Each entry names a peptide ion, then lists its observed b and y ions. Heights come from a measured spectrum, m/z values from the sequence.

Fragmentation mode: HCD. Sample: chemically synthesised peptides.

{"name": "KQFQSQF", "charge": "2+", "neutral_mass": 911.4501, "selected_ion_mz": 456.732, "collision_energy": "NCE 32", "ions": {"166.086": [100, "y1"], "257.161": [11, "b2"], "266.648": [9, "b4 2+"], "404.229": [13, "b3"], "532.288": [14, "b4"], "619.320": [14, "b5"], "747.378": [10, "b6"]}}

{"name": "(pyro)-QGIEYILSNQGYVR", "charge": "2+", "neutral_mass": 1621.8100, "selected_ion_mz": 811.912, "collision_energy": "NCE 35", "ions": {"175.119": [22, "y1"], "274.187": [9, "y2"], "282.145": [37, "b3"], "411.187": [100, "b4"], "437.251": [5, "y3"], "494.272": [12, "y4"], "574.251": [39, "b5"], "622.331": [8, "y5"], "687.335": [8, "b6"], "736.374": [19, "y6"], "800.419": [1, "b7"], "823.406": [71, "y7"], "936.490": [90, "y8"], "1049.574": [34, "y9"], "1212.637": [12, "y10"]}}

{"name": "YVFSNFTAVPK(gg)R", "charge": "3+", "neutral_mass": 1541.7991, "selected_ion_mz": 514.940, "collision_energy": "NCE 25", "ions": {"175.119": [2, "y1"], "257.658": [13, "y3 2+"], "263.139": [15, "b2"], "307.193": [4, "y4 2+"], "410.207": [1, "b3"], "514.310": [100, "y3"], "523.791": [1, "y8 2+"], "567.307": [1, "y9 2+"], "611.282": [4, "b5"], "613.378": [16, "y4"], "640.841": [14, "y10 2+"], "684.415": [28, "y5"], "690.375": [2, "y11 2+"], "758.351": [5, "b6"], "785.463": [16, "y6"], "859.398": [1, "b7"], "930.436": [6, "b8"], "932.531": [3, "y7"]}}

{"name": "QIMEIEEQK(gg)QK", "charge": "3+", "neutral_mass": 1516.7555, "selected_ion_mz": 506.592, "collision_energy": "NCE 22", "ions": {"147.113": [12, "y1"], "242.150": [14, "b2"], "275.171": [16, "y2"], "387.709": [8, "y5 2+"], "452.230": [18, "y6 2+"], "502.233": [14, "b4"], "508.772": [61, "y7 2+"], "517.309": [35, "y3"], "573.293": [45, "y8 2+"], "615.317": [19, "b5"], "638.814": [100, "y9 2+"], "645.368": [33, "y4"], "686.332": [7, "b10 2+"], "744.360": [17, "b6"], "774.410": [40, "y5"], "903.453": [20, "y6"], "1016.537": [7, "y7"]}}

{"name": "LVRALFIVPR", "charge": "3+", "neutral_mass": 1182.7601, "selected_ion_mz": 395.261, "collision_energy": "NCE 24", "ions": {"136.589": [3, "y2 2+"], "175.119": [16, "y1"], "186.124": [4, "y3 2+"], "213.160": [6, "b2"], "242.666": [5, "y4 2+"], "272.172": [96, "y2"], "277.195": [4, "b5 2+"], "316.200": [4, "y5 2+"], "350.729": [7, "b6 2+"], "369.261": [4, "b3"], "371.240": [97, "y3"], "407.271": [1, "b7 2+"], "440.298": [10, "b4"], "484.324": [91, "y4"], "486.311": [25, "y8 2+"], "535.845": [32, "y9 2+"], "553.382": [64, "b5"], "631.393": [23, "y5"], "700.450": [100, "b6"], "813.535": [41, "b7"]}}

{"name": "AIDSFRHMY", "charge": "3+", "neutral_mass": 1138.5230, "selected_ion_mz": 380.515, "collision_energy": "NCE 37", "ions": {"182.081": [100, "y1"], "185.128": [30, "b2"], "300.155": [4, "b3"], "313.122": [34, "y2"], "377.179": [9, "y5 2+"], "420.695": [25, "y6 2+"], "450.181": [55, "y3"], "606.282": [55, "y4"], "690.357": [7, "b6"], "753.350": [59, "y5"], "840.382": [100, "y6"], "955.409": [98, "y7"]}}

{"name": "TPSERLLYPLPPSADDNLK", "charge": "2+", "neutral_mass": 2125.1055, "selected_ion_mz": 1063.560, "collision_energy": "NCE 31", "ions": {"147.113": [7, "y1"], "260.197": [7, "y2"], "374.240": [16, "y3"], "489.267": [19, "y4"], "571.283": [5, "b5"], "604.294": [9, "y5"], "675.331": [5, "y6"], "684.367": [5, "b6"], "762.363": [5, "y7"], "797.452": [19, "b7"], "856.473": [7, "y15 2+"], "859.416": [14, "y8"], "933.965": [5, "b17 2+"], "956.468": [100, "y9"], "960.515": [40, "b8"], "964.510": [7, "y17 2+"], "990.507": [9, "b18 2+"], "1013.036": [5, "y18 2+"], "1057.568": [5, "b9"], "1069.552": [5, "y10"], "1166.605": [23, "y11"], "1170.652": [86, "b10"], "1267.704": [7, "b11"], "1329.668": [12, "y12"], "1451.789": [2, "b13"], "1522.826": [2, "b14"], "1637.853": [7, "b15"], "1752.880": [7, "b16"]}}

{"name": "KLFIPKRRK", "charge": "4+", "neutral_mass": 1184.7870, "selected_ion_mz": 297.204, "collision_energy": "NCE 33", "ions": {"230.161": [7, "y3 2+"], "242.186": [5, "b2"], "294.209": [9, "y4 2+"], "303.214": [3, "y2"], "342.735": [100, "y5 2+"], "389.255": [26, "b3"], "399.277": [19, "y6 2+"], "459.315": [2, "y3"], "472.811": [14, "y7 2+"]}}